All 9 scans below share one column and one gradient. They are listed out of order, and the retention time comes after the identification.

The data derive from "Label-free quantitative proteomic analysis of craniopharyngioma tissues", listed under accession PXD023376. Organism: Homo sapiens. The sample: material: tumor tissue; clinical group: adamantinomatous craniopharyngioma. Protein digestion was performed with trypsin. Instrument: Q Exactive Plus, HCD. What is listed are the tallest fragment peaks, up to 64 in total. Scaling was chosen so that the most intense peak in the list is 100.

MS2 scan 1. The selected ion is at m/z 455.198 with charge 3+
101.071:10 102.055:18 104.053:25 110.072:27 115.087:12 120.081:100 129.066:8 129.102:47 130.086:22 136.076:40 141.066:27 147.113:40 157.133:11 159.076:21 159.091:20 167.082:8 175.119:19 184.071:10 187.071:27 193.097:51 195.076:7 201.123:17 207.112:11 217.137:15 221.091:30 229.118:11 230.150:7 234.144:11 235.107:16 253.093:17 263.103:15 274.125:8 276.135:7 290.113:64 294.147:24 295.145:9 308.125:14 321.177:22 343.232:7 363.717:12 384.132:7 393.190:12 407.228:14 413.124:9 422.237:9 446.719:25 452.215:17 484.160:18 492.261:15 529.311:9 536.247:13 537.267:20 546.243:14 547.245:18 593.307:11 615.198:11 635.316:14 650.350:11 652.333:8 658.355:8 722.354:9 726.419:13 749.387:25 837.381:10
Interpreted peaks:
129.102: y1-18
147.113: y1
110.072: imm(H)
104.053: imm(M)
749.387: y7
130.086: y1-17
321.177: y3
484.160: b4
452.215: y4
635.316: y6-17
234.144: y2
615.198: b5
413.124: int C[Carbamidomethyl]DH
652.333: y6
384.132: int DHM
Possible sequences:
- AC[Carbamidomethyl]DHMPSLMSSK, near certain, 99%
RT: 35.4 min

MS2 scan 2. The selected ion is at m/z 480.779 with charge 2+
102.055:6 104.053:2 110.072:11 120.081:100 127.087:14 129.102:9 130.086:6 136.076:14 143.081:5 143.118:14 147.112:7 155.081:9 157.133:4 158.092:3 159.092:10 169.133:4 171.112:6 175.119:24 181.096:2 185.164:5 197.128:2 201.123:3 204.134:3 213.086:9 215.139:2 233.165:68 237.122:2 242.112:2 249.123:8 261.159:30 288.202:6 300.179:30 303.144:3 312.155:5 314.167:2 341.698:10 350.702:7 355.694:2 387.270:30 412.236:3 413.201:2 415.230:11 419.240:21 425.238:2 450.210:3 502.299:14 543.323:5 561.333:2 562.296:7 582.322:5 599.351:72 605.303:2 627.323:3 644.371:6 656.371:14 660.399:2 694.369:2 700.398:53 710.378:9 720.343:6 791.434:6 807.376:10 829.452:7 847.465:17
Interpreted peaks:
120.081: imm(F)
599.351: y5
233.165: a2
700.398: y6
261.159: b2
300.179: y5^2+
387.270: y3
175.119: y1
847.465: y7
502.299: y4
415.230: y7-18^2+
341.698: y6-18^2+
213.086: int PD
249.123: int FT
829.452: y7-18
350.702: y6^2+
288.202: y2
312.155: int PDV
582.322: y5-17
158.092: y1-17
425.238: int PDVI
413.201: int TPDV
Possible sequences:
- LFTPDVIR, near certain, 99%
Further peaks fit a co-eluting peptide: GPSWDPFR (2+, m/z 481.23): b2 155.081, b3 242.112, y3 419.240, y5 720.343, y6 807.376
RT: 83.8 min

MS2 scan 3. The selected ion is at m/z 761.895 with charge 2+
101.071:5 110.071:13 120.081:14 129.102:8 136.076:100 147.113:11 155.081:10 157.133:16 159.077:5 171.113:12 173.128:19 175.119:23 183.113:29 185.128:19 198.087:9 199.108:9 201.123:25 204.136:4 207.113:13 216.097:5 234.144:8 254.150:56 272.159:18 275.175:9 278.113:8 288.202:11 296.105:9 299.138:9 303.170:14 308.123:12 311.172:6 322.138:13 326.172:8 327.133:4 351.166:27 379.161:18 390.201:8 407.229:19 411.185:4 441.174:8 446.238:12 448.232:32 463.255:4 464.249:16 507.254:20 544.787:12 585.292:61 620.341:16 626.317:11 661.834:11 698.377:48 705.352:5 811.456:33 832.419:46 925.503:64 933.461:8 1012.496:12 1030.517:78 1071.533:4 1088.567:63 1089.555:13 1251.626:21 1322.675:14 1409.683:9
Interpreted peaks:
136.076: imm(Y)
925.503: y7
1088.567: y8
585.292: y4
254.150: b3-18
698.377: y5
811.456: y6
448.232: y3
183.113: b2-18
201.123: b2
175.119: y1
1251.626: y9
173.128: a2
272.159: b3
1322.675: y10
110.071: imm(H)
322.138: int SAY
544.787: y8^2+
626.317: y9^2+
288.202: y2
661.834: y10^2+
1409.683: y11
299.138: int YY-28
441.174: int YYN
278.113: int YN
705.352: y11^2+
159.077: int SA
463.255: y7^2+
327.133: int YY
1071.533: y8-17
Possible sequences:
- LSAYYNLLHC[Carbamidomethyl]LR, near certain, 99%
RT: 101.6 min

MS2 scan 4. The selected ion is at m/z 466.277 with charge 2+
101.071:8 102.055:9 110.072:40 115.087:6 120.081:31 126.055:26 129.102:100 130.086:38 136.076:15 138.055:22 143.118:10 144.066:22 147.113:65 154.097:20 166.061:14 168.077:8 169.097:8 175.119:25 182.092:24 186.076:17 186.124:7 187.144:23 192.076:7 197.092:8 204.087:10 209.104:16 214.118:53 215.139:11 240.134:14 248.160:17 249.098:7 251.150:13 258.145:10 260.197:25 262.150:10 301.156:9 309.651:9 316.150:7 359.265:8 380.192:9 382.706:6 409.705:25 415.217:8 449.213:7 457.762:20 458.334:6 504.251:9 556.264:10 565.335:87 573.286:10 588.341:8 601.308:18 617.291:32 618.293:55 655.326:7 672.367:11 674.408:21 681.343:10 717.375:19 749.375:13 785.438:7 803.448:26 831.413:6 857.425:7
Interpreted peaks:
129.102: y1-18
147.113: y1
130.086: y1-17
803.448: y7
260.197: y2
674.408: y6
457.762: precursor-17^2+
240.134: b2-18
556.264: b5-17
258.145: b2
573.286: b5
102.055: imm(E)
359.265: y3
415.217: int TDVV
316.150: int TDV
785.438: b7
655.326: b6-17
458.334: y4
Possible sequences:
- KETDVVLK, near certain, 99%
RT: 22.6 min

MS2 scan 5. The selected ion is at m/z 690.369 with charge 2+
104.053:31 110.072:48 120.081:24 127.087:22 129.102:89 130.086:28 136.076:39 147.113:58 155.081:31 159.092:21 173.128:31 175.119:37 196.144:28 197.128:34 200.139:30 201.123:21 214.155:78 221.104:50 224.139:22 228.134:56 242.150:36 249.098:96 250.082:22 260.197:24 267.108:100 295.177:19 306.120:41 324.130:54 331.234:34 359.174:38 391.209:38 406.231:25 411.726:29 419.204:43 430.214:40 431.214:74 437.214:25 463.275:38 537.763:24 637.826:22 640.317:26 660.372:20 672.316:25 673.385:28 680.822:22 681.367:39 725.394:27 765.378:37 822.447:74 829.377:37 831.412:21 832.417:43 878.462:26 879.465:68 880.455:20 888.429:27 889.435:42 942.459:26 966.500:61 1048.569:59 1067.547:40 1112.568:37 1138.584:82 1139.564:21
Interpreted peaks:
1138.584: y12
214.155: a2
822.447: y8
879.465: y9
966.500: y10
228.134: int GGL
832.417: b9-17
1067.547: y11
681.367: precursor-18^2+
175.119: y1
242.150: b2
411.726: y8^2+
725.394: y7
224.139: b2-18
295.177: b3-18
Possible sequences:
- QIATSGPPPEGGLR, near certain, 99%
RT: 38.1 min

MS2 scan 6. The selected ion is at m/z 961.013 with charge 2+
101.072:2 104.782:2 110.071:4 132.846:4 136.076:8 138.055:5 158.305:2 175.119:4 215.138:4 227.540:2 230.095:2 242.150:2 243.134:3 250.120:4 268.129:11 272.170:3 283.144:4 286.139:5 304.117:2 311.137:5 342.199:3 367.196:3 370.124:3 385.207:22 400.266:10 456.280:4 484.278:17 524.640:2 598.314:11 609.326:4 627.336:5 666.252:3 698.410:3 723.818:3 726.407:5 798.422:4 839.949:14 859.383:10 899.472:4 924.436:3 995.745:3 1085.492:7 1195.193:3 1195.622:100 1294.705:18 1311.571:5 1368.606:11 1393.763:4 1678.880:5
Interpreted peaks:
1195.622: y10
385.207: int PSTV
1294.705: y11
484.278: int PSTVV
839.949: y15^2+
598.314: y10^2+
268.129: int PST-18
400.266: y3
627.336: b6
286.139: int PST
726.407: b7
1678.880: y15
1393.763: y12
899.472: y7
215.138: a2
609.326: b6-18
798.422: y6
175.119: y1
272.170: y2
243.134: b2
698.410: a7
101.072: imm(Q)
Possible sequences:
- IEPSTVVPAQTPWDKPR, near certain, 99%
RT: 79.4 min

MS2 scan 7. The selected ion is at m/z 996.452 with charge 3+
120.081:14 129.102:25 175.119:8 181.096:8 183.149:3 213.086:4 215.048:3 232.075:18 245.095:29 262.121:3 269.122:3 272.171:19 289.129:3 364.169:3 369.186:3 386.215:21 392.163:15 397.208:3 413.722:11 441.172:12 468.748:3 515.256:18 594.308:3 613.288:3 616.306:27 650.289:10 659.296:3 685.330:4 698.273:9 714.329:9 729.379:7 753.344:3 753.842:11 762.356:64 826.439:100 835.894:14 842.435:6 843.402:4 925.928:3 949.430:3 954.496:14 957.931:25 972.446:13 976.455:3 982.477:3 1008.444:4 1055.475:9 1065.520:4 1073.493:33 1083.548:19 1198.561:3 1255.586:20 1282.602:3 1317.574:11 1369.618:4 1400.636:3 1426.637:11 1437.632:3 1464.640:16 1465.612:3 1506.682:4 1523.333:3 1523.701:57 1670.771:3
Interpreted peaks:
826.439: y7
762.356: y14^2+
1523.701: y14
1073.493: b10
245.095: int PM[Oxidation]
616.306: y5
957.931: y17^2+
386.215: y3
1255.586: y11
1083.548: y9
272.171: y2
515.256: y4
232.075: b2
1464.640: b13
392.163: int PM[Oxidation]F
120.081: imm(F)
954.496: y8
835.894: y15^2+
972.446: b9
441.172: int PGNGD
1426.637: y13
1317.574: b12
753.842: y14-17^2+
413.722: y7^2+
650.289: b12-18^2+
1055.475: b10-18
175.119: y1
729.379: y6
685.330: b6
843.402: b8
1008.444: y18^2+
1065.520: y9-18
1506.682: y14-17
1369.618: y12
213.086: int PD
925.928: y17-64^2+
949.430: y17-17^2+
369.186: y3-17
1670.771: y15
659.296: b12^2+
468.748: y8-18^2+
269.122: int PGN
753.344: y14-18^2+
1198.561: y10
976.455: y18-64^2+
Possible sequences:
- AC[Carbamidomethyl]KPDLSAETPM[Oxidation]FPGNGDEQPLTENPR, near certain, 99%
RT: 92.3 min

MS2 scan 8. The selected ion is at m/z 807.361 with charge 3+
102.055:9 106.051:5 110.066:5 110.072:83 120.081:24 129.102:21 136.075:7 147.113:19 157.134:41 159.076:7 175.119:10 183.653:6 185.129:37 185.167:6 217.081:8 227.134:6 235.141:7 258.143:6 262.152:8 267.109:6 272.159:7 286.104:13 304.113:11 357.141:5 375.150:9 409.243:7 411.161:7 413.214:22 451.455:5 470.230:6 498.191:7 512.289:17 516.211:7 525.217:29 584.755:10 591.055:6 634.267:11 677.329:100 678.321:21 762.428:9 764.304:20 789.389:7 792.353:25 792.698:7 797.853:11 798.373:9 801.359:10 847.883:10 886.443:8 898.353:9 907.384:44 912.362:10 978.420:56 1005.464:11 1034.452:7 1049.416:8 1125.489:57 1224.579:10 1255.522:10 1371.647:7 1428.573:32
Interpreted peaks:
677.329: y11-18^2+
110.072: imm(H)
525.217: b10^2+
120.081: imm(F)
413.214: y3
129.102: y1-18
764.304: b14^2+
147.113: y1
512.289: y4
1005.464: y17^2+
634.267: b12^2+
847.883: y14^2+
912.362: b9
1224.579: y10
801.359: precursor-18^3+
102.055: imm(E)
898.353: b16^2+
762.428: y6
217.081: int SE
1049.416: b10
1371.647: y11
516.211: b10-18^2+
498.191: b5
411.161: b4
258.143: y2-18
267.109: int EH
Possible sequences:
- GSEHSLDGEHFAMEMHIVHEK, near certain, 99%
Further peaks fit a co-eluting peptide: IASSEFADDPC[Carbamidomethyl]SSVK (2+, m/z 806.86): b2 185.129, b3 272.159, y7 792.353, y9 978.420, y10 1125.489
RT: 45.8 min

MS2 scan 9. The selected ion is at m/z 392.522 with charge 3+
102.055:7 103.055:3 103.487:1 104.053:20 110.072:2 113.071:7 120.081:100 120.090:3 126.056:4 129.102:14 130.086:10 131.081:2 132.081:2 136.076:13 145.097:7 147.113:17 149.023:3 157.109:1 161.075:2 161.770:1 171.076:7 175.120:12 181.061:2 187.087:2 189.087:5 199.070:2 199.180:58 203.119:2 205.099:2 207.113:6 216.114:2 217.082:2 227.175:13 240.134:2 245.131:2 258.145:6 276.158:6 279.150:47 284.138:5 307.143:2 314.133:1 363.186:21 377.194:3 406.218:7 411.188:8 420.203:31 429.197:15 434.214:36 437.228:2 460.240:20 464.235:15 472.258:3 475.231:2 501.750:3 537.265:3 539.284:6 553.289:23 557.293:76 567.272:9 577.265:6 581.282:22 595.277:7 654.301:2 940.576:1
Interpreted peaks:
120.081: imm(F)
434.214: b4
553.289: a5
581.282: b5
363.186: y3
104.053: imm(M)
147.113: y1
464.235: y4
129.102: y1-18
136.076: imm(Y)
130.086: y1-17
406.218: a4
595.277: y5
102.055: imm(E)
258.145: y2-18
577.265: y5-18
276.158: y2
377.194: b3
Possible sequences:
- RYGGFMTSEK, near certain, 99%
RT: 26.6 min